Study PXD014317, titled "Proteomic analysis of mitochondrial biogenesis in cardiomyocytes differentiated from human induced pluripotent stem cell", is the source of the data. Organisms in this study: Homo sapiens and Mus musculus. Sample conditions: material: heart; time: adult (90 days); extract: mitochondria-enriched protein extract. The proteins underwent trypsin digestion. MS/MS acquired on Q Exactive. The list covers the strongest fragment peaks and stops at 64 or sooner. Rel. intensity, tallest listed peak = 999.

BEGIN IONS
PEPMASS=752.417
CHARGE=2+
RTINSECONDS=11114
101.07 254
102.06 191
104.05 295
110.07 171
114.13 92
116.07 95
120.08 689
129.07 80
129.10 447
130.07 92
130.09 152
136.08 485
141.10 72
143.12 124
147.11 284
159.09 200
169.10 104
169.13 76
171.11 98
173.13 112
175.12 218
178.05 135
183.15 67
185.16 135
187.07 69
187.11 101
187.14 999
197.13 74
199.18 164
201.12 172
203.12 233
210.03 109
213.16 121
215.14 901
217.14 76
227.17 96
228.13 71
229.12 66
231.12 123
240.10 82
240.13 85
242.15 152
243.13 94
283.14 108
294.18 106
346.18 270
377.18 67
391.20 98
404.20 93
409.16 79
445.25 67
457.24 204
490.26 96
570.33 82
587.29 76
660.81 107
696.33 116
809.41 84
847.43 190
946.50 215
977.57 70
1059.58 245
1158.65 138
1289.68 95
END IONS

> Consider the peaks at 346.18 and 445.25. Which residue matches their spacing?
Taking the difference yields 99.07, in agreement with valine (V), residue mass 99.07.

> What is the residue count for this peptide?
Peptide length = 12 residues.

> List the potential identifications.
TLMVLVNYIYFK
Confidence: 99%

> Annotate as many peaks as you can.
imm. M = 104.05; imm. F = 120.08; y1-H2O = 129.10; y1-NH3 = 130.09; imm. Y = 136.08; y1 = 147.11; int(VL-CO) = 185.16; a2 = 187.14; b2-H2O = 197.13; int(MV-CO) = 203.12; int(VL) = 213.16; b2 = 215.14; int(MV) = 231.12; y2 = 294.18; b3 = 346.18; int(VNY) = 377.18; int(NYI) = 391.20; b4 = 445.25; y3 = 457.24; int(LVNY) = 490.26; y4 = 570.33; y6 = 847.43; y7 = 946.50; y8 = 1059.58; y9 = 1158.65

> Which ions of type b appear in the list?
b2, b3 and b4.

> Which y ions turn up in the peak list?
y1, y2, y3, y4, y6, y7, y8 and y9.